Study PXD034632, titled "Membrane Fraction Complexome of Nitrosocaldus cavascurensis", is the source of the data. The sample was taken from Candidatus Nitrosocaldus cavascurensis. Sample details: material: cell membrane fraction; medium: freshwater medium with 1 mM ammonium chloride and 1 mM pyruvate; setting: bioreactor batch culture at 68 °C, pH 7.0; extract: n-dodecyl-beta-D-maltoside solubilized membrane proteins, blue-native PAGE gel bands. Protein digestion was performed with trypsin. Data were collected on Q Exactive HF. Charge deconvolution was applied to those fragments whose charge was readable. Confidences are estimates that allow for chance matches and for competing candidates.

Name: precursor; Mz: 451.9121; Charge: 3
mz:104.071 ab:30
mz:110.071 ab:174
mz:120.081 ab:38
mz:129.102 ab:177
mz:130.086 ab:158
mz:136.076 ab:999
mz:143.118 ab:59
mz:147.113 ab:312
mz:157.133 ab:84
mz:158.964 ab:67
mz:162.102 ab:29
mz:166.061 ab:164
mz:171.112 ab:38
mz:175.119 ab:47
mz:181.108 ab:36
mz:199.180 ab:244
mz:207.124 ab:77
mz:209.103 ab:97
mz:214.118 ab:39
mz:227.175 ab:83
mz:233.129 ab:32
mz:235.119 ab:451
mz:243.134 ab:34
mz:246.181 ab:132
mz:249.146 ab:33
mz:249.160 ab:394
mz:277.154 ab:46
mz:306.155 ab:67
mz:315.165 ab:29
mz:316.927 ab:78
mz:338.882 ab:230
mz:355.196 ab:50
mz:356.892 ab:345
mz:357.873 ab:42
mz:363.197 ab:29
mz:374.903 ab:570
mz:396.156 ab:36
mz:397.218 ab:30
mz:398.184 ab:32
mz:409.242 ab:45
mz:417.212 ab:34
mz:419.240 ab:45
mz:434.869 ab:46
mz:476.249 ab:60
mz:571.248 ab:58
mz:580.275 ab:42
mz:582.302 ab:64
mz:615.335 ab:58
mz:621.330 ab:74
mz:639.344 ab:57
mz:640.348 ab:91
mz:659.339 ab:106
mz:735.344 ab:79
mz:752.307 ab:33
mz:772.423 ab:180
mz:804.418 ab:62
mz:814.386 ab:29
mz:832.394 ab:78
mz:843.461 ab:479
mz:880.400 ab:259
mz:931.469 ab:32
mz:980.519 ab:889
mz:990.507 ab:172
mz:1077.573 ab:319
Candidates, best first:
- IYPHALYSYVK (confidence 0.99)
Modified residues: none
Molecular formula: C67H96N14O16
Calculated mass: 1352.7129 Da
Share of listed intensity explained: 59%
Bond coverage: 8 of 10
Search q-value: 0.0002
Protein's organism: Candidatus Nitrosocaldus
Order not shown by the fragments: I1-Y2, Y7-S8
Annotation: imm. H (110.07), y1-H2O (129.10), y1-NH3 (130.09), imm. Y (136.08), y1 (147.11), internal HA-CO (181.11), internal PH-CO (207.12), internal HA (209.10), internal PH (235.12), y2 (246.18), a2 (249.16), b2 (277.15), internal PHA (306.16), internal YPH (398.18), y3 (409.24), internal PHAL (419.24), b5 (582.30), y5 (659.34), y6 (772.42), y7 (843.46), y8 (980.52), y9 (1077.57)